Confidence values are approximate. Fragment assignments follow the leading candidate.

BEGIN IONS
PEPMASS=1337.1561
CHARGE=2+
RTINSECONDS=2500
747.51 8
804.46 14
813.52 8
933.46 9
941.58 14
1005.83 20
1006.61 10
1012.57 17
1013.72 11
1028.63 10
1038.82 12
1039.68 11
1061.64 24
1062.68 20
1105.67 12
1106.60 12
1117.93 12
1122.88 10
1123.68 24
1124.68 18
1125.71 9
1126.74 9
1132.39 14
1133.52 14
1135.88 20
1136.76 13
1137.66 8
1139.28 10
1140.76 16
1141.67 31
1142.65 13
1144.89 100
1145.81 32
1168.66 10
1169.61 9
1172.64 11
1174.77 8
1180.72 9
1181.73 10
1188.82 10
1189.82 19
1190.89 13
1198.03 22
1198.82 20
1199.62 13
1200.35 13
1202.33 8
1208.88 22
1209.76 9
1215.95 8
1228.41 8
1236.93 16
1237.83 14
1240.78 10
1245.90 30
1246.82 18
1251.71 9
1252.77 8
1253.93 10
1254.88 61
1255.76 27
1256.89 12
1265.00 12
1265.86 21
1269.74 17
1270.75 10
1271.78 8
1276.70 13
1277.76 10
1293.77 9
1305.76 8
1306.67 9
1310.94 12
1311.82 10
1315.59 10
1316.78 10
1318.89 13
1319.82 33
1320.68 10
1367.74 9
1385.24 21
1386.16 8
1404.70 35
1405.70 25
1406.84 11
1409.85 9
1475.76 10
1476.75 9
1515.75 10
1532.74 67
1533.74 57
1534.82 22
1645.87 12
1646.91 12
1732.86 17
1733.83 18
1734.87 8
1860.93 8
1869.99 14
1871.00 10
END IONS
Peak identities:
747.51,y7
804.46,y8 +G
933.46,y9 +E
1061.64,y10 +K
1189.82,y11 +Q
1276.70,y12 +S
1404.70,y14 +AG
1475.76,y15 +A
1532.74,y16 +G
1645.87,y17 +I
1732.86,y18 +S
1860.93,y19 +Q
813.52,b7
941.58,b8 +Q
1028.63,b9 +S
1141.67,b10 +I
1269.74,b12 +GA
1869.99,b18
1254.88,b25²⁺
1172.64,y11-NH3
1123.68,b10-H2O
1180.72,b11-H2O
1181.73,b11-NH3
1251.71,b12-H2O
1062.68,y10 isotope
1142.65,b10 isotope
1190.89,y11 isotope
1270.75,b12 isotope
1277.76,y12 isotope
1405.70,y14 isotope
1476.75,y15 isotope
1533.74,y16 isotope
1646.91,y17 isotope
1733.83,y18 isotope
1871.00,b18 isotope
Best match: NQN(+0.98)LLTQQSIGAAGSQKEGPEGANLF - possible; N(+0.98)QNLLTQQSIGAAGSQKEGPEGANLF - unlikely; NQNLLTQ(+0.98)QSIGAAGSQKEGPEGANLF - unlikely; NQ(+0.98)NLLTQQSIGAAGSQKEGPEGANLF - unlikely
The peaks do not settle the modification site.
Protein's organism: Homo sapiens; Observed mass: 2672.298 Da

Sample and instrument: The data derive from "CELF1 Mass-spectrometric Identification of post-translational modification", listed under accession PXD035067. Organism: Homo sapiens. The sample: strain: MCF-10A; material: cells, GFP-CELF1 immunoprecipitate gel band; genotype: overexpression of GFP-tagged wild-type CELF1; extract: chymotrypsin digest. Digest: chymotrypsin. Fragmentation: CID; instrument: Orbitrap Fusion Lumos. Low-resolution MS/MS; allow 0.5 m/z on fragment masses.